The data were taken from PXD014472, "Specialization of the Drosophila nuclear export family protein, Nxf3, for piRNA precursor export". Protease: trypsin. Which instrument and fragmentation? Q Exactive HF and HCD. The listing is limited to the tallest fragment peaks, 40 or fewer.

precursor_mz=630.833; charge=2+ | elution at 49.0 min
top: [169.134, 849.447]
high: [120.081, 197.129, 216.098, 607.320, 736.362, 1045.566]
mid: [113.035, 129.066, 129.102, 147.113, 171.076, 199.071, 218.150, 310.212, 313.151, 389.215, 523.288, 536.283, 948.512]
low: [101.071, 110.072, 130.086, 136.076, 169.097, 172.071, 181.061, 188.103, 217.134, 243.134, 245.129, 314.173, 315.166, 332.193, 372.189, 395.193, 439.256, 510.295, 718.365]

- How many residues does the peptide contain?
  Number of residues: 12.

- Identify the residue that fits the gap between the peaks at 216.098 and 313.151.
  Gap 97.053: proline (P), residue mass 97.053.

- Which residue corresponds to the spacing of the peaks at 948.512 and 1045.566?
  With a residue mass of 97.053, proline (P) matches the gap of 97.054.

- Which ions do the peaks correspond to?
  120.081 immonium F; 129.102 y1-H2O; 130.086 y1-NH3; 147.113 y1; 169.134 PV-CO internal; 172.071 GN internal; 188.103 a2; 197.129 PV internal; 199.071 b2-NH3; 216.098 b2; 218.150 y2; 243.134 LE internal; 310.212 PVL internal; 313.151 b3; 314.173 LEA internal; 315.166 y3-NH3; 332.193 y3; 372.189 y4-NH3; 389.215 y4; 395.193 b4-NH3; 439.256 PVLE internal; 510.295 PVLEA internal; 523.288 y10^2; 536.283 y5; 607.320 y6; 736.362 y7; 849.447 y8; 948.512 y9; 1045.566 y10

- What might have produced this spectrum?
  * TNPVLEAFGNAK: 0.99

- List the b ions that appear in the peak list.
  b2 and b3.

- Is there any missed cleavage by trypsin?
  Zero missed sites.

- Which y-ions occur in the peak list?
  y1, y2, y3, y4, y5, y6, y7, y8, y9 and y10.